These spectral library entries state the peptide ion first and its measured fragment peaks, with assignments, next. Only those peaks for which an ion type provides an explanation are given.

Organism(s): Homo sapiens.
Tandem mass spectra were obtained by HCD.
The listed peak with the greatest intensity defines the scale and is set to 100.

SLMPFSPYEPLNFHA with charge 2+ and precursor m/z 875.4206
110.0707 33 imm. H
120.0799 30 imm. F
136.0747 10 imm. Y
173.1271 82 a2
185.0921 9 internal-SP
201.1217 93 b2
211.1414 8 internal-PL
217.1319 91 internal-PF-CO
227.1119 40 y2
233.1263 8 internal-PY-CO
235.1056 14 internal-FS
245.1265 79 internal-PF
261.1213 11 internal-PY
285.1319 7 internal-FH
314.1479 26 b3-H2O
325.1844 14 internal-PLN
332.1579 94 b3
374.1770 11 y3
376.1647 9 internal-MPF
390.1618 18 internal-PYE
463.1998 12 internal-MPFS
472.2523 12 internal-PLNF
477.1945 10 internal-SPYE
488.2218 17 y4
544.2598 20 y9++
578.7682 11 y10-H2O++
587.7775 14 y10++
601.3011 7 y5
609.3081 13 internal-PLNFH
698.3564 100 y6
709.8339 12 y12++
809.3897 17 y7-H2O
827.3950 15 y7
990.4619 12 y8
1087.5134 94 y9
1174.5446 42 y10
1321.6084 10 y11
1418.6591 31 y12
Estimated confidence: high

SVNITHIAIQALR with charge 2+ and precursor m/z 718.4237
110.0722 11 imm. H
159.1135 26 a2
169.0981 6 b2-H2O
175.1197 20 y1
187.1084 25 b2
200.1400 14 internal-NI-CO
228.1352 10 internal-NI
239.1152 6 internal-TH
283.1416 4 b3-H2O
288.2037 4 y2
301.1519 69 b3
311.1720 5 internal-NIT-H2O
329.1825 7 internal-NIT
352.1992 8 internal-ITH
359.2417 6 y3
386.2437 10 a4
414.2372 13 b4
461.2863 22 y8++
466.2433 4 internal-NITH
497.2713 6 b5-H2O
511.8108 22 y9++
515.2858 12 b5
568.3538 5 y10++
568.8544 5 y10++ M+1
600.3854 17 y5
624.3514 9 a6
625.3753 37 y11++
634.3307 15 b6-H2O
652.3451 18 b6
671.4224 83 y6
709.4208 8 precursor-H2O++
709.9170 17 precursor-NH3++
765.4289 19 b7
784.5079 67 y7
836.4664 10 b8
921.5659 80 y8
949.5578 6 b9
1022.6143 100 y9
1135.7012 13 y10
1249.7413 14 y11
Estimated confidence: high

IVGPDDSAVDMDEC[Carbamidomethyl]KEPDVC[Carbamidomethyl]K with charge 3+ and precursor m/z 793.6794
127.0865 30 internal-GP-CO
129.1021 17 y1-H2O
130.0863 7 y1-NH3
133.0429 8 imm. C(cam)
147.1127 12 y1
155.0815 16 internal-GP
185.1648 100 a2
213.0869 17 internal-PD
213.1597 27 b2
270.1084 20 internal-GPD
270.1814 7 b3
289.1329 14 y2-H2O
307.1433 47 y2
328.1136 21 internal-PDD
373.1712 5 internal-DSAV
385.1352 27 internal-GPDD
389.1301 5 internal-DDSA
406.2113 21 y3
415.1446 6 internal-PDDS
486.1815 7 internal-PDDSA
518.2338 5 y8++
618.2910 60 y5
703.9520 6 y18+++
729.3214 12 y6-H2O
747.3340 18 y6
763.3008 7 y12++
812.8356 10 y13++
848.3518 8 y14++
875.4283 6 y7
949.3781 5 y16++
949.8849 10 y16++ M+1
1006.8964 7 y17++
1007.3956 12 y17++ M+1
1035.4580 9 y8
1083.9325 17 y19++
1164.5027 10 y9
1279.5265 8 y10
1410.5691 8 y11
1411.5754 8 y11 M+1
1525.5930 17 y12
1624.6584 5 y13
Estimated confidence: high

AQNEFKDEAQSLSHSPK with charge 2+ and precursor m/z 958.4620
110.0715 100 imm. H
129.1022 90 y1-H2O
147.1128 34 y1
183.0763 15 b2-NH3
185.0924 14 internal-SP
200.1021 84 b2
225.0986 17 internal-SH
226.1558 43 y2-H2O
244.0939 52 internal-NE
244.1646 89 y2
276.1714 14 internal-FK
314.1469 44 b3
331.1969 89 y3
391.1629 16 internal-NEF
426.1620 15 b4-NH3
443.1877 20 b4
555.2925 45 y5
590.2550 16 b5
668.3714 12 y6
737.3748 17 y13++
755.4068 13 y7
784.3716 34 b14-H2O++
828.3843 12 b15-NH3++
833.3867 37 b7
836.8789 17 b15++
837.3864 35 b15++ M+1
858.9261 29 y15++
949.4503 36 precursor-H2O++
949.9509 93 precursor-NH3++
954.5085 34 y9
1083.5411 36 y10
1198.5624 62 y11
1326.6707 49 y12
1473.7114 16 y13
1585.7388 15 b14
Estimated confidence: high

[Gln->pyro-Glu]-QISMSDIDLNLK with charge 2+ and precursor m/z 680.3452
101.0712 12 imm. Q
104.0529 46 imm. M
129.1021 31 y1-H2O
130.0861 15 y1-NH3
147.1125 32 y1
191.0845 46 internal-SM-CO
197.1279 28 a2
200.1393 8 internal-LN-CO
201.0688 6 internal-SM-H2O
201.1228 17 internal-IS
203.0660 8 internal-SD
219.0795 33 internal-SM
225.1227 9 b2
228.1337 21 internal-LN
229.1178 16 internal-DI
260.1964 25 y2
284.1604 8 a3
288.1003 7 internal-SMS-H2O
294.1459 14 b3-H2O
306.1103 14 internal-SMS
312.1547 100 b3
334.1057 6 internal-MSD
343.1609 21 internal-DLN
344.1439 11 internal-DID
357.2126 16 y3-NH3
374.2397 44 y3
421.1396 9 internal-SMSD
425.1837 13 b4-H2O
431.1757 19 internal-SDID
443.1962 12 b4
456.2463 12 internal-IDLN
487.3225 41 y4
530.2255 9 b5
585.3247 6 y5-NH3
602.3495 50 y5
715.4324 40 y6
830.4592 47 y7
900.4642 7 y8-NH3
917.4922 99 y8
1048.5243 6 y9
Estimated confidence: high

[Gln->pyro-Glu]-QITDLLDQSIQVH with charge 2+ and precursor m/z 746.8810
101.0712 4 imm. Q
110.0714 7 imm. H
156.0767 35 y1
183.1135 3 internal-SI-H2O
197.1283 14 a2
199.0713 10 internal-TD-H2O
201.1237 10 internal-SI
217.0817 28 internal-TD
225.1230 13 b2
228.1329 3 internal-QV
229.1178 6 internal-DL
242.1488 5 internal-IQ
255.1450 19 y2
308.1603 9 b3-H2O
326.1706 12 b3
329.1819 10 internal-QSI
330.1640 9 internal-ITD
365.1924 13 y3-H2O
366.1760 16 y3-NH3
383.2014 18 y3
423.1863 26 b4-H2O
441.1979 100 b4
496.2874 10 y4
526.2864 16 a5
554.2823 30 b5
583.3194 11 y5
667.3646 4 b6
694.3500 14 y6-NH3
711.3770 9 y6
826.4023 33 y7
939.4911 26 y8
Estimated confidence: fairly high